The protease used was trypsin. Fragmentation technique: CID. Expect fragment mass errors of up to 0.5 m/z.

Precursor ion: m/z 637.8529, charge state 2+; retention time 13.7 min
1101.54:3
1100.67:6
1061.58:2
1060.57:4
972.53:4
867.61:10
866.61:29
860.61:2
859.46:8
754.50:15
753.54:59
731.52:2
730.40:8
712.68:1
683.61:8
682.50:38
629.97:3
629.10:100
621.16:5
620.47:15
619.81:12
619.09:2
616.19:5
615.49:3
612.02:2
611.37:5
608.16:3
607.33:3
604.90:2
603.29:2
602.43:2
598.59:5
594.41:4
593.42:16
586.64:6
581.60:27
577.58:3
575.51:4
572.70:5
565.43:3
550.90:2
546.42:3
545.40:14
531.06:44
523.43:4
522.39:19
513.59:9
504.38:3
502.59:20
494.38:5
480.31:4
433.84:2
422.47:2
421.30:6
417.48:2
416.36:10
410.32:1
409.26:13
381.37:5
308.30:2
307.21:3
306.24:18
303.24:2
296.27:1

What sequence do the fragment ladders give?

The precursor's neutral mass is 1273.691 Da, given m/z 637.8529 and charge 2+.

Reading the y ions from the C-terminus, with water plus a proton (19.018) as the start:
y2 303.24: +284.22 = perhaps F + H, or H + M(+15.99), or K/Q + R (order unknown)
y3 416.36: +113.12 = L/I
y4 545.40: +129.04 = E
y5 682.50: +137.10 = H
y6 753.54: +71.04 = A
y7 866.61: +113.07 = L/I
y9 1060.57: +193.96 = perhaps G + H, or P + P (order unknown)
Intact peptide (MH+) less the final y ion: 214.13 = perhaps D + V, or L/I + T (order unknown)

From a start of one proton (1.007), the b ions read from the N-terminal end:
b(n) 409.26: +408.25 = an unread stretch
b(n) 522.39: +113.13 = L/I
b(n) 593.42: +71.03 = A
b(n) 730.40: +136.98 = H
b(n) 859.46: +129.06 = E
b(n) 972.53: +113.07 = L/I
b(n) 1100.67: +128.14 = K/Q
MH+ - H2O - last b ion: 156.02 = R

Reading, N- to C-terminus: [214.13][193.96]LAHEL(K/Q)R (unresolved stretches are given as masses). I and L are not distinguished.

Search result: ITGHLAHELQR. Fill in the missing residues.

214.13 Da is IT, whose residues add up to 214.132.
193.96 Da is GH, whose residues add up to 194.080.
The peptide's calculated mass is 1273.689 Da.

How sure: 99%
Peak assignments:
629.10 → p-H2O++
753.54 → y6
531.06 → y9++
682.50 → y5
866.61 → y7
581.60 → y10++
502.59 → y8++
522.39 → b5
593.42 → b6
754.50 → y6 iso1
545.40 → y4
409.26 → b4
416.36 → y3
867.61 → y7 iso1
730.40 → b7
859.46 → b8
683.61 → y5 iso1
1100.67 → b10
494.38 → a5
381.37 → a4
972.53 → b9
594.41 → b6 iso1
575.51 → b6-H2O
523.43 → b5 iso1
1060.57 → y9
504.38 → b5-H2O
565.43 → a6
1101.54 → b10 iso1
546.42 → y4 iso1
860.61 → b8 iso1
303.24 → y2
731.52 → b7 iso1
1061.58 → y9 iso1
417.48 → y3 iso1
410.32 → b4 iso1